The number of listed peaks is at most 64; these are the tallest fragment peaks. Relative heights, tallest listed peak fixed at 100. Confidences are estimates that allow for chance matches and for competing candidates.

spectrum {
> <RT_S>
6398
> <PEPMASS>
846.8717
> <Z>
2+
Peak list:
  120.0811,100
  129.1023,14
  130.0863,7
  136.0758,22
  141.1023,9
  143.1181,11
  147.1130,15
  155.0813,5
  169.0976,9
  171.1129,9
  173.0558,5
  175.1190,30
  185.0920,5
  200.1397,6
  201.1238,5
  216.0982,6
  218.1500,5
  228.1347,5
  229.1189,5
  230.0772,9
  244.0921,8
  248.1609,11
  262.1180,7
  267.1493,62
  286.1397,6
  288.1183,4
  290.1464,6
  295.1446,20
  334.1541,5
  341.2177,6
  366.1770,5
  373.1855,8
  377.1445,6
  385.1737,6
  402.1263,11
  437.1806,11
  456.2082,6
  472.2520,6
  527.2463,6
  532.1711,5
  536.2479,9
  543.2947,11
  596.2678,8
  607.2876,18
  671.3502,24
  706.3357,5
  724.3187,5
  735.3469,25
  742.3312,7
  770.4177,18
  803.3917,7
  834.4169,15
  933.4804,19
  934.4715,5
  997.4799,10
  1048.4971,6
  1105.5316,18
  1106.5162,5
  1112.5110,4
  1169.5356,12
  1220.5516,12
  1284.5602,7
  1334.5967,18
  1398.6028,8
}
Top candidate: FFNDGDYVQAVM[+15.9949]DR - 0.99
Mods: oxidation on M12 | Error: +2.3 ppm | Share of listed intensity explained: 72% | Bond coverage: 12 of 13 | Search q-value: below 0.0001 | Protein's organism: Caenorhabditis elegans | Residues whose order the peaks leave open: none
Fragment matches: imm(F) (120.08) | imm(Y) (136.08) | int AV-28 (143.12) | int AV (171.11) | int DG (173.06) | y1 (175.12) | int VQ-28 (200.14) | int VQ (228.13) | int ND (230.08) | int FN (262.12) | a2 (267.15) | y2 (290.15) | b2 (295.14) | y3-64 (373.19) | int FND (377.14) | int NDGD (402.13) | y3 (437.18) | y4-64 (472.25) | y4 (536.25) | y5 (607.29) | y6-64 (671.35) | y6 (735.35) | y7-64 (770.42) | y7 (834.42) | y8-64 (933.48) | y8 (997.48) | y10-64 (1105.53) | y9 (1112.51) | y10 (1169.54) | y11-64 (1220.55) | y11 (1284.56) | y12-64 (1334.60) | y12 (1398.60)

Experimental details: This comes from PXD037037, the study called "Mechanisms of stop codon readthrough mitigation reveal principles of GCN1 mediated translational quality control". The study's record names Caenorhabditis elegans and Homo sapiens. Protein cleavage by trypsin. The peptide ions were fragmented by HCD; the mass spectrometer was Q Exactive HF.